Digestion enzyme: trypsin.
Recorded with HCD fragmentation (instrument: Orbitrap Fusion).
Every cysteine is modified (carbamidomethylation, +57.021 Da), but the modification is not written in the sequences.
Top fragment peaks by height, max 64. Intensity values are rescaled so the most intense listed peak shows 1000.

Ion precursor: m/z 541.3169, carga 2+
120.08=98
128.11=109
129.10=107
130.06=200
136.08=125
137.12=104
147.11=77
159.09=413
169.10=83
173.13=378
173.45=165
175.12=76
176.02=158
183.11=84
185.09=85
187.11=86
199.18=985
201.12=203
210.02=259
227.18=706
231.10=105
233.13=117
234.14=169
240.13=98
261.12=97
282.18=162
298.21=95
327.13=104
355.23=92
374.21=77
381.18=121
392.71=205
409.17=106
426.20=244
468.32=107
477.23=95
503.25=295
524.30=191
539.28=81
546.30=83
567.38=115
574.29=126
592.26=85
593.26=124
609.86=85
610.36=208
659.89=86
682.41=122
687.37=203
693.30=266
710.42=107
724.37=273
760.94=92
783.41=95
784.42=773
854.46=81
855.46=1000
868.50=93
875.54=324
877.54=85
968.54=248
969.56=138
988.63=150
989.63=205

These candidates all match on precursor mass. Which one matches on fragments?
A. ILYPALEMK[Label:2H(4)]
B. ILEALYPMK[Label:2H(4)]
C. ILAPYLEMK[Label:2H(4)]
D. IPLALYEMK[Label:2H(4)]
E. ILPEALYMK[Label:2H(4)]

Answer: C

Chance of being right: 99%
Peak labels:
y2 282.18
y4 524.30
y5 687.37
y6 784.42
y6++ 392.71
y7 855.46
y8 968.54
b2 227.18
b3 298.21
a2 199.18
int. PYL 374.21
int. PYLE 503.25
immonium Y 136.08